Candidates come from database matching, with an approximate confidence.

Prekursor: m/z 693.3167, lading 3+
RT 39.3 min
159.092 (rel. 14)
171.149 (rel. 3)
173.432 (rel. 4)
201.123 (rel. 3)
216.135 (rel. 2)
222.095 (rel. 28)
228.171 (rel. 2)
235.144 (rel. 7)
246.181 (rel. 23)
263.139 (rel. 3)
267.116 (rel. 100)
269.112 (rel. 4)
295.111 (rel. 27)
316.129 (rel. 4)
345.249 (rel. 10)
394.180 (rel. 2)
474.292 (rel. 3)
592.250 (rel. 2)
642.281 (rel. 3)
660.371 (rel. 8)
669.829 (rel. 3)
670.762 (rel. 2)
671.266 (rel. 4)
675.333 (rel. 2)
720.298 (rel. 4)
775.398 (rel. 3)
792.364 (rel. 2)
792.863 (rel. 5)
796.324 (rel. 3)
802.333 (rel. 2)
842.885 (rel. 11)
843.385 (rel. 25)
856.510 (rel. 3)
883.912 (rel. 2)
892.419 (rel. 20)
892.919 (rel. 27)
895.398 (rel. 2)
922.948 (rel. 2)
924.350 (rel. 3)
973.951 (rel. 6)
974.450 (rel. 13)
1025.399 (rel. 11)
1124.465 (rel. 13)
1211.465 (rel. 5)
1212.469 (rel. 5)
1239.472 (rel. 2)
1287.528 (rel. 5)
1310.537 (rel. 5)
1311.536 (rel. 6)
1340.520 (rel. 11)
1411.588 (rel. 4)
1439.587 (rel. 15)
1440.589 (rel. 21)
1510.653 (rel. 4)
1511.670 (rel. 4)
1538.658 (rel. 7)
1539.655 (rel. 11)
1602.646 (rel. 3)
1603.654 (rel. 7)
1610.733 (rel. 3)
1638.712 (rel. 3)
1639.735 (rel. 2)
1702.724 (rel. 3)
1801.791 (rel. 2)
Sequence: MYVTMDRYENDWEVVK 0.99
Formula: C92H136N22O29S2
Calculated mass: 2076.9285 Da
Error: -0.1 ppm
Share of listed intensity explained: 53%
Backbone bonds with an ion: 9 of 15
Measured neutral mass: 2076.928 Da
Order not fixed by the main ion series: M5-N10, V15-K16
Fragment matches: 159.09 [Imm-W], 201.12 [VT internal], 228.17 [y2-H2O], 235.14 [YV-CO internal], 246.18 [y2], 263.14 [YV internal], 267.12 [a2], 295.11 [b2], 316.13 [WE internal], 345.25 [y3], 394.18 [b3], 474.29 [y4], 660.37 [y5], 775.40 [y6], 792.36 [y12++], 842.89 [y13++], 883.91 [y14-NH3++], 892.42 [y14++], 892.92 [y14++ isotope], 973.95 [y15++], 974.45 [y15++ isotope]

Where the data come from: The protease used was trypsin. The peptide ions were fragmented by HCD; the mass spectrometer was Orbitrap Fusion.